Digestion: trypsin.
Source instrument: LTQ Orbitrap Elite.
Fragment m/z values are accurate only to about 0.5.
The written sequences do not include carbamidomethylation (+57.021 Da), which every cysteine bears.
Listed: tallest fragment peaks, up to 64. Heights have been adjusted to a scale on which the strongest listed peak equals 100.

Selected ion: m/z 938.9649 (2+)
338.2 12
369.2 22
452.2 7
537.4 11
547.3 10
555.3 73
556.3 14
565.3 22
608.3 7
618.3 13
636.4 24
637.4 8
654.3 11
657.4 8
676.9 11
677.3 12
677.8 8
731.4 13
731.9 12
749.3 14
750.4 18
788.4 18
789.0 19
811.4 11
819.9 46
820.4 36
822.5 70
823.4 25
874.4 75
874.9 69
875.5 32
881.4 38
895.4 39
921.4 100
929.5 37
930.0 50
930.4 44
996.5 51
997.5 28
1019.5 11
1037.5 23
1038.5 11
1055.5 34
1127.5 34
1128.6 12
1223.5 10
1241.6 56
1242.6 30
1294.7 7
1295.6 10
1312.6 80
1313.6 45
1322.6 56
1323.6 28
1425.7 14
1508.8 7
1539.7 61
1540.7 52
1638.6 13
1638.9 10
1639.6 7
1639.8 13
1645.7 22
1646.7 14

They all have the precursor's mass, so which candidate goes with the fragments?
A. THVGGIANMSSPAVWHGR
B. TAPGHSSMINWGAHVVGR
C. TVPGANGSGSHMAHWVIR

Candidate A, THVGGIANMSSPAVWHGR. Compare the matched b and y ions: 23 for A, 5 for B and 0 for C.

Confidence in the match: confident
Ion assignments: 338.2 [b3], 369.2 [y3], 452.2 [b5], 537.4 [a6], 547.3 [b6-H2O], 555.3 [y4], 556.3 [y4 isotope], 565.3 [b6], 608.3 [a7], 618.3 [b7-H2O], 636.4 [b7], 654.3 [y5], 750.4 [b8], 819.9 [y16 2+], 822.5 [y7], 823.4 [y7 isotope], 881.4 [b9], 930.0 [parent-H2O 2+], 996.5 [y9], 997.5 [y9 isotope], 1037.5 [b11-H2O], 1055.5 [b11], 1127.5 [y10], 1128.6 [y10 isotope], 1223.5 [b13], 1241.6 [y11], 1242.6 [y11 isotope], 1295.6 [y12-NH3], 1312.6 [y12], 1313.6 [y12 isotope], 1322.6 [b14], 1323.6 [b14 isotope], 1425.7 [y13], 1508.8 [b15], 1539.7 [y15], 1540.7 [y15 isotope], 1638.9 [y16], 1645.7 [b16], 1646.7 [b16 isotope]